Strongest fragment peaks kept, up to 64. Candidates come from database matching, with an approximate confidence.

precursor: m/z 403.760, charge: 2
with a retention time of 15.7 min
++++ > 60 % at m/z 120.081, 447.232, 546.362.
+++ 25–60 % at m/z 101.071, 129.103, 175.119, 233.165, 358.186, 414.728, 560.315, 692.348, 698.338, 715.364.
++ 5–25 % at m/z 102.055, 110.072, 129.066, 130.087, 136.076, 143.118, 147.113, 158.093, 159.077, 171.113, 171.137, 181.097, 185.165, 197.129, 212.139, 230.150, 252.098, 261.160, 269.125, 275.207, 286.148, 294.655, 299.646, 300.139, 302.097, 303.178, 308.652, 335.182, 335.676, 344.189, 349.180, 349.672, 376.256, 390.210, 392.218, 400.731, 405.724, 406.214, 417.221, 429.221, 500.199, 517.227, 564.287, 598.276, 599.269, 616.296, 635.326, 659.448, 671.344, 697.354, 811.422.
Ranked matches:
  FLGLTKK 0.99
Elemental formula: C39H67N9O9 | Calculated mass: 805.5062 Da | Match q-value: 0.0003 | Protein match: GDP-mannose 4,6-dehydratase (gmd, Q06952) | Position in protein: 120-126 | Precursor neutral mass: 805.505 Da | Stretches of unproven order: G3-L4
Peak annotations: 120.081 = imm F, 546.362 = y5, 233.165 = a2, 129.103 = y1-H2O, 659.448 = y6, 147.113 = y1, 275.207 = y2, 261.160 = b2, 130.087 = y1-NH3, 376.256 = y3
Further peaks fit a co-eluting peptide: QGHGHVVIVQIGSQR, 4+, precursor 404.48. Ions: 175.119 = y1, 303.178 = y2, 390.210 = y3, 447.232 = y4, 517.227 = b5, 560.315 = y5, 616.296 = b6, 715.364 = b7

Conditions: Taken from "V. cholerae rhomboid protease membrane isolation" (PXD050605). The sample under study is from Vibrio cholerae O1 biovar El Tor str. N16961. Membrane fractions of Vibrio cholerae wild type, a glpG deletion mutant and an rssP insertion mutant were compared by label-free proteomics. The aim was to find proteins that need the rhomboid proteases GlpG or RssP for membrane localization. The sample: strain: N16961; material: membrane fraction; fraction: gel band 10. The proteins underwent trypsin digestion. Acquired on Orbitrap Fusion Lumos.